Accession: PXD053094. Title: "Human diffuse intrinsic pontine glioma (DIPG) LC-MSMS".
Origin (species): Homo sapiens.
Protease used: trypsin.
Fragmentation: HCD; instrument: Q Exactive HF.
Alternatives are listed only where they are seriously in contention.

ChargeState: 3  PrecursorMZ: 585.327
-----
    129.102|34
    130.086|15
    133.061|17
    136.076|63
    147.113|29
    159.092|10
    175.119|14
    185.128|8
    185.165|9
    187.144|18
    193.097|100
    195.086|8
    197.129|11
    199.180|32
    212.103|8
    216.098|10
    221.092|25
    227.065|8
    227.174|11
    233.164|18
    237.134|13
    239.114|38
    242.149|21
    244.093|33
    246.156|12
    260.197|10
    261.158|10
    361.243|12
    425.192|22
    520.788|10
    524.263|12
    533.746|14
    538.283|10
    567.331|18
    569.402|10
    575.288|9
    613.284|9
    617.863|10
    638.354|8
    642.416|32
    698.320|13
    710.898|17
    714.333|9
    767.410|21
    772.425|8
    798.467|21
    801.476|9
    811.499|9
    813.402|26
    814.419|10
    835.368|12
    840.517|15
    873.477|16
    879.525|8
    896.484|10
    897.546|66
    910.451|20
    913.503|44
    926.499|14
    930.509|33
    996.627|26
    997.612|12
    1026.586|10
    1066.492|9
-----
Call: GYIWTHVGPTPAITIK, 99%
Modifications: none | Formula: C84H128N20O21 | Backbone bonds with an ion: 11 of 15 | Precursor neutral mass: 1752.959 Da
Assigned peaks: {"147.11": "y1", "260.20": "y2", "361.24": "y3", "642.42": "y6", "840.52": "y8", "897.55": "y9", "996.63": "y10", "567.33": "y11^2+", "617.86": "y12^2+", "710.90": "y13^2+", "221.09": "b2", "129.10": "y1-18", "130.09": "y1-17", "879.53": "y9-18", "193.10": "a2", "425.19": "int. WTH", "524.26": "int. WTHV", "136.08": "Y immonium", "159.09": "W immonium"}